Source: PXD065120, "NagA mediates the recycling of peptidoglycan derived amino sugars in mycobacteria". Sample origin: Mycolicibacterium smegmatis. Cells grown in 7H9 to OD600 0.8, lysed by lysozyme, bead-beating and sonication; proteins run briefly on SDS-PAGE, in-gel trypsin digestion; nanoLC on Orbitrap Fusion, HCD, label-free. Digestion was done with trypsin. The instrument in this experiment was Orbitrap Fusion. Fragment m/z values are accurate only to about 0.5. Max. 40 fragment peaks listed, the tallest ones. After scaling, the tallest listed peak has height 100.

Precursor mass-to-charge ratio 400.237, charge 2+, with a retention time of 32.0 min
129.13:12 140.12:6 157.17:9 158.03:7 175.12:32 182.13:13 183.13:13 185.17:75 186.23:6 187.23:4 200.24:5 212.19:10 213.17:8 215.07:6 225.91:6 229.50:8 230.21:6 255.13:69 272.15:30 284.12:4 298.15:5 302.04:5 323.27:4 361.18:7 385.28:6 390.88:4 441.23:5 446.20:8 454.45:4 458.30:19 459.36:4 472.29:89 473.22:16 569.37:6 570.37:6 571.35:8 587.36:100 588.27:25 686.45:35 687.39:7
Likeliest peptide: IVDSLPR - 99%
Modifications: none
Explained intensity: 74%
Bond coverage: 6 of 6
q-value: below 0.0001
Protein match: Acyl-CoA synthase (MSMEG_5114, A0R2H4)
Measured neutral mass: 798.459 Da
Stretches of unproven order: none
Fragment ions:
ion	m/z
y1-H2O	157.17
y1	175.12
a2	185.17
b2	213.17
y2-NH3	255.13
y2	272.15
y3	385.28
y4	472.29
y4 iso1	473.22
y5-H2O	569.37
y5-NH3	570.37
y5	587.36
y5 iso1	588.27
y6	686.45
y6 iso1	687.39